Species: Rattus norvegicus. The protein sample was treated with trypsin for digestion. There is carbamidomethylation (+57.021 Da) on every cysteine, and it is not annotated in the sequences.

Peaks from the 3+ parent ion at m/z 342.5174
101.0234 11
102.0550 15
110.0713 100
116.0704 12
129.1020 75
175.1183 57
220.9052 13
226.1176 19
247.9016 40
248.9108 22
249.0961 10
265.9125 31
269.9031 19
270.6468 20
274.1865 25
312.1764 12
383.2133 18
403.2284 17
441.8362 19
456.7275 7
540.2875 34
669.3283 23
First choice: LDKEHEVR
P(correct): 99%
Also possible: none
Mods: none
Formula: C43H72N14O15
Precursor mass error: +0.2 ppm
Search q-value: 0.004
Ions assigned:
| m/z | ion |
|---|---|
| 175.1183 | y1 |
| 274.1865 | y2 |
| 403.2284 | y3 |
| 540.2875 | y4 |
| 270.6468 | y4(2+) |
| 669.3283 | y5 |
| 456.7275 | y7(2+) |
| 102.0550 | Imm-E |
| 110.0713 | Imm-H |